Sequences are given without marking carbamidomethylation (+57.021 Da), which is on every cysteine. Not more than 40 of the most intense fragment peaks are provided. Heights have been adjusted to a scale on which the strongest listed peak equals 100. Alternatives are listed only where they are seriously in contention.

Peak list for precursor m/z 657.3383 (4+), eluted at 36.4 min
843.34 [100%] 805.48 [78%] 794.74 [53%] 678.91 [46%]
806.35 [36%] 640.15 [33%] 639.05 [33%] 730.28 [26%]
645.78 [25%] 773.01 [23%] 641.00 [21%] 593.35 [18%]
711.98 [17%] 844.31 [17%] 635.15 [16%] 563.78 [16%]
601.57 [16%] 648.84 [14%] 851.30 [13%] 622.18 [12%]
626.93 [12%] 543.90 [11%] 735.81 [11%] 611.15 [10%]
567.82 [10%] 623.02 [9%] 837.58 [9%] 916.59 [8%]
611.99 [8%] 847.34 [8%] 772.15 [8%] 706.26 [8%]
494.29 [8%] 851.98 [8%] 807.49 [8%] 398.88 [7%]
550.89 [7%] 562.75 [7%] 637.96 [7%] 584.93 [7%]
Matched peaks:
- y4, 494.29
- y5, 593.35
- y9^2, 550.89
- y12^2, 730.28
- y13^2, 794.74
- y14^2, 851.30
- y14^3, 567.82
- y19^3, 772.15
- y20^3, 805.48
- y21^3, 843.34
- b10^2, 584.93
- b11^2, 648.84
- b16^3, 645.78
- b17^3, 678.91
- b18^3, 711.98
- y10^2 or b15-H2O^3, 601.57
Interpretation: VNVERAQEIEQETRHDVVAFTR
Assignment confidence: 0.99
PTMs: none
Chemical formula: C111H180N36O38
Monoisotopic mass: 2625.3259 Da
Intensity explained: 57%
Cleavages seen: 11 of 21
Source protein: Adenylosuccinate lyase (purB, Q99SX9)
Precursor neutral mass: 2625.324 Da
Order not shown by the fragments: E4-E8, E12-T13, R14-D16, A19-R22

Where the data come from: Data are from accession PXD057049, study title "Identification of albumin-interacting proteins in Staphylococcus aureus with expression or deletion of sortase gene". The sample analysed here came from Staphylococcus aureus. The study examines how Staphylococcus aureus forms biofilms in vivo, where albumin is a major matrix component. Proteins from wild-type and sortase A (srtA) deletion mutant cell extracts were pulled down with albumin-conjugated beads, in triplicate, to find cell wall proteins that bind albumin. Conditions of this sample: genotype: srtA deletion; treatment: albumin bait; extract: albumin pull-down. Proteins were cut into peptides with trypsin. Recorded with CID fragmentation (instrument: LTQ Orbitrap Elite). The fragment scans are low resolution (about ±0.5 m/z).